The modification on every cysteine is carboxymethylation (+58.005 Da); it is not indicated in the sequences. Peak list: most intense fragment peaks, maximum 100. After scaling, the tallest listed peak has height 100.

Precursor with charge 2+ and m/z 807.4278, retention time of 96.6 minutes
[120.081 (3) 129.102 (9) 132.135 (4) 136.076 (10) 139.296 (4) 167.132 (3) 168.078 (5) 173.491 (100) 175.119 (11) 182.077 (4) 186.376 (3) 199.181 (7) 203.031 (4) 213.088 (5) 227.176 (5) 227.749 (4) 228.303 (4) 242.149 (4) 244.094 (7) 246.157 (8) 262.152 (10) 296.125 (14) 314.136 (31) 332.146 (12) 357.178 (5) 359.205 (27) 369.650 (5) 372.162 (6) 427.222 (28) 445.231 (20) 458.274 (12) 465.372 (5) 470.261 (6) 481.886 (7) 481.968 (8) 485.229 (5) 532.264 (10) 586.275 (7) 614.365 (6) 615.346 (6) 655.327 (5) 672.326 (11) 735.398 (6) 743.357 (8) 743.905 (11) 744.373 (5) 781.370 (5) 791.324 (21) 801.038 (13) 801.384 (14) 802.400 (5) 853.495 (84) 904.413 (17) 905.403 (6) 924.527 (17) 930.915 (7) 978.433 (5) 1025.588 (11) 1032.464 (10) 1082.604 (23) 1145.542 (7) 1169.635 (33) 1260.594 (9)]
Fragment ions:
  175.119 y1
  262.152 y2
  359.205 y3
  458.274 y4
  614.365 y6
  853.495 y9
  924.527 y10
  1025.588 y11
  1082.604 y12
  1169.635 y13
  332.146 b3
  445.231 b4
  532.264 b5
  213.088 b2-H2O
  314.136 b3-H2O
  427.222 b4-H2O
  672.326 b7-H2O
  743.357 b8-H2O
Match: (+27.99)-TTTLSGTAPAAGVVPSR (80%)
Measured neutral mass: 1612.841 Da

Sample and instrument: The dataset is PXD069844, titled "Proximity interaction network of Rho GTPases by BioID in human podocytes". Species of origin: Homo sapiens. Experimental condition: material: immortalized podocytes, streptavidin pulldown; treatment: BioID bait Cdc42; genotype: wild type. Enzyme used for proteolysis: trypsin. Tandem mass spectra were obtained on Orbitrap Fusion.